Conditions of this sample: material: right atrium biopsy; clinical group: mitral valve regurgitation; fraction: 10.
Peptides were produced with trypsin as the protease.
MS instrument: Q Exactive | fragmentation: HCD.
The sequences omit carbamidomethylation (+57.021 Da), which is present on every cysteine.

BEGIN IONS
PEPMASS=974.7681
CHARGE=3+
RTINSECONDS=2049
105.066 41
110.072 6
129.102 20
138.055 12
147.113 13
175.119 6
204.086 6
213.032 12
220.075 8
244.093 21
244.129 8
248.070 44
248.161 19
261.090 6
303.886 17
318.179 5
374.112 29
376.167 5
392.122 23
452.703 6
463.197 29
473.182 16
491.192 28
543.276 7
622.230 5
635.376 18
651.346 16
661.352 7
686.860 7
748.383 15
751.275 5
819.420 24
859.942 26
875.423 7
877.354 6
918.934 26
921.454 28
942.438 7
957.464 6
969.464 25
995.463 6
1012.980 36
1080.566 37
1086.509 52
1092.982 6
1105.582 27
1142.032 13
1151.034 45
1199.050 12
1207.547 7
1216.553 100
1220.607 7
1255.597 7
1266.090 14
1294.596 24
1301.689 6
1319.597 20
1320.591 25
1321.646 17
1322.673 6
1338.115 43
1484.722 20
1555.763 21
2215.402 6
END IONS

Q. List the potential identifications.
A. SCSGVMEFSTSGHAYTDTGKASGNLETK - firm

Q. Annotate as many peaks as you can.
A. 1216.553 [y(23)++], 1086.509 [y(21)++], 1151.034 [y(22)++], 248.070 [b(2)], 1338.115 [y(26)++], 1012.980 [y(20)++], 463.197 [a(5)], 374.112 [b(4)-H2O], 491.192 [b(5)], 1105.582 [y(11)], 918.934 [y(18)++], 969.464 [y(19)++], 819.420 [y(8)], 1294.596 [y(25)++], 392.122 [b(4)], 1555.763 [y(15)], 1484.722 [y(14)], 129.102 [y(1)-H2O], 248.161 [y(2)], 473.182 [b(5)-H2O], 748.383 [y(7)], 1266.090 [y(24)++], 147.113 [y(1)], 1142.032 [y(22)-H2O++], 244.129 [internal-SGV], 220.075 [a(2)], 1220.607 [y(12)], 1207.547 [y(23)-H2O++], 661.352 [y(6)], 875.423 [y(17)++], 110.072 [immonium H], 261.090 [internal-ME], 622.230 [b(6)], 751.275 [b(7)]

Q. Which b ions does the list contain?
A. b2, b4, b5, b6 and b7.

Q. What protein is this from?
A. Isoform 2 of Non-selective voltage-gated ion channel VDAC3 (VDAC3, Q9Y277-2), residues 35 to 62.

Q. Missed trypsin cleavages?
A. Missed cleavages: 1; C-terminal to K20.